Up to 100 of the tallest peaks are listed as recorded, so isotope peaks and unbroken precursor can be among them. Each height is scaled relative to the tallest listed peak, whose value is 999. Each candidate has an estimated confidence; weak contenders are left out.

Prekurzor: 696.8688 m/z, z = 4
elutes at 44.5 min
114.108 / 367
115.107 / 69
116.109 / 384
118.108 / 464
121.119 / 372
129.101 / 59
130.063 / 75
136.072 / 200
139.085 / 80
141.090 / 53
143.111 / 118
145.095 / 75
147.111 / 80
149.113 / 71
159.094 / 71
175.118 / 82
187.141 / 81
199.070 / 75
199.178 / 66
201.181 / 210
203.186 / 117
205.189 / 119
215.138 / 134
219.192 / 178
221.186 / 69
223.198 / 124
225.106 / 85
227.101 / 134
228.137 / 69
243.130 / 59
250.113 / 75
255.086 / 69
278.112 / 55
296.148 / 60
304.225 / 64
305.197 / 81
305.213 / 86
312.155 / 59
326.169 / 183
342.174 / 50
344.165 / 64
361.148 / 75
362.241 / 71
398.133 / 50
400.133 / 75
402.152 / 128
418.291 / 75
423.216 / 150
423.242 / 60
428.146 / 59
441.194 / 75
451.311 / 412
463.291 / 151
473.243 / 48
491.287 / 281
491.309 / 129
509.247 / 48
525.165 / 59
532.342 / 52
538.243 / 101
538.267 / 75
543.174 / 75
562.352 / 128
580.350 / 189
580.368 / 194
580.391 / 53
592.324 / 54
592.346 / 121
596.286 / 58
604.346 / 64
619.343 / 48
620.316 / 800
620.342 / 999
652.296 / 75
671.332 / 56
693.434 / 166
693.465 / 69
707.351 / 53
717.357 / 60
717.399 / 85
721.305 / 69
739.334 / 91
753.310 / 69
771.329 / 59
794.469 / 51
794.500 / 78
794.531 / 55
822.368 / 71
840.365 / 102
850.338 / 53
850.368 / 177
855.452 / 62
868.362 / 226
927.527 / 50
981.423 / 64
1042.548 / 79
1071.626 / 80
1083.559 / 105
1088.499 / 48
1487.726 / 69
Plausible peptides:
- [iTRAQ8plex]-WEPPLDDGGSEIINYTLEK[iTRAQ8plex]	very strong
Chemical formula: C112[13C]14H194N28[15N]2O40 | Calculated monoisotopic mass: 2783.4479 Da | From protein: Titin (TTN, A0ABI8A553) | Neutral mass: 2783.446 Da | Stretches of unproven order: P4-L5, D7-E11, I12-Y15
Peak annotations:
- 114.108: reporter ion
- 115.107: reporter ion
- 116.109: reporter ion
- 118.108: reporter ion
- 121.119: reporter ion
- 159.094: imm W
- 305.213: tag ion
- 326.169: PLD internal
- 451.311: y(1)
- 463.291: a(1)
- 491.287: b(1)
- 562.352: y(2)-H2O
- 580.368: y(2)
- 592.346: a(2)
- 620.342: b(2)
- 693.434: y(3)
- 717.399: b(3)
- 794.500: y(4)
- 927.527: b(5)
- 1042.548: b(6)
- 1487.726: b(11)

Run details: In terms of species, the sample is from Felis catus. Recorded for this sample: time: 7 days post-infection. Digestion enzyme: trypsin. Note that the instrument was TripleTOF 5600.